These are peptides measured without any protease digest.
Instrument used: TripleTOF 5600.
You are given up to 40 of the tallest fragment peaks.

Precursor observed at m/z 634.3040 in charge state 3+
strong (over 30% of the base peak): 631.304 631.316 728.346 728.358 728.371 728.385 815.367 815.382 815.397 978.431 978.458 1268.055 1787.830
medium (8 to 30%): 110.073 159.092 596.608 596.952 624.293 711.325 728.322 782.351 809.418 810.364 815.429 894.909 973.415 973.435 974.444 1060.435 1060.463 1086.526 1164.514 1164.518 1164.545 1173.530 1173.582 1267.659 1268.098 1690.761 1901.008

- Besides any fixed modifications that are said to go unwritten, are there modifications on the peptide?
  Yes, the following: oxidation on M5.

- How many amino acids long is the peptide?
  15 residues in total.

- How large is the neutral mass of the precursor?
  It is 1899.890 Da, since (m/z − 1.00728) × 3 gives that value.

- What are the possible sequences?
  IPKNM(ox)HWYSPPERTE
Assignment confidence: firm

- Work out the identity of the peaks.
  815.382 (y7), 728.358 (y6), 978.458 (y8), 631.304 (y5), 1787.830 (y14), 1690.761 (y13), 1173.530 (b9), 110.073 (immonium H), 1086.526 (b8), 596.608 (y14(3+)), 624.293 (internal-PKNM(ox)H), 1164.545 (y9), 159.092 (immonium W), 711.325 (y6-17)